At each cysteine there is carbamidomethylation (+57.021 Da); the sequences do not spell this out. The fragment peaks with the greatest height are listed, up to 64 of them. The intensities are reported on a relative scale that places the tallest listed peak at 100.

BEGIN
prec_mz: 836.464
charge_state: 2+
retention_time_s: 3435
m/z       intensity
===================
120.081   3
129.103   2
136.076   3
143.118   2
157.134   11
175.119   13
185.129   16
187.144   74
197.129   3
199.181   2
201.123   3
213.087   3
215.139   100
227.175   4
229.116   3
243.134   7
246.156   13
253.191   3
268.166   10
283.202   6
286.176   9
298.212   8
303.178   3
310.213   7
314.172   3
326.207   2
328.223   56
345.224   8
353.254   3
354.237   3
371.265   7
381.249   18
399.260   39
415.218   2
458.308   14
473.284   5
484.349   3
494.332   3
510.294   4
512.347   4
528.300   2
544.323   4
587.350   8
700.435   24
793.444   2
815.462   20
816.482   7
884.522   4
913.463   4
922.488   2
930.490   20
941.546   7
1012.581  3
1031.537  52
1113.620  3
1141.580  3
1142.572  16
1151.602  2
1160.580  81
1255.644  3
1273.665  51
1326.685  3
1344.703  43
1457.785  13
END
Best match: TLLAIETDDLELVAR
Certainty: 0.99
Mods: none; Elemental formula: C73H126N18O26; Calculated mass: 1670.9091 Da; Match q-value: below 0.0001; Protein match: Pup--protein ligase (pafA, Q0RLT2)
Ion assignments:
157.134 → LA-CO internal
175.119 → y1
185.129 → LA internal
187.144 → a2
197.129 → b2-H2O
199.181 → LL-CO internal
201.123 → DL-CO internal
215.139 → b2
227.175 → LL internal
229.116 → DL internal
243.134 → IE internal
246.156 → y2
298.212 → LLA internal
310.213 → b3-H2O
314.172 → AIE internal
328.223 → b3
345.224 → y3
371.265 → a4
381.249 → b4-H2O
399.260 → b4
415.218 → AIET internal
458.308 → y4
484.349 → a5
494.332 → b5-H2O
512.347 → b5
587.350 → y5
700.435 → y6
815.462 → y7
913.463 → y8-NH3
930.490 → y8
1031.537 → y9
1142.572 → y10-H2O
1160.580 → y10
1255.644 → y11-H2O
1273.665 → y11
1326.685 → y12-H2O
1344.703 → y12
1457.785 → y13

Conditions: Sample from Frankia alni ACN14a. Proteins briefly run into SDS-PAGE, excised as a single band, trypsin-digested; peptides analysed by nanoLC-MS/MS on a Q Exactive HF. Sample details: strain: ACN14a. Enzyme: trypsin.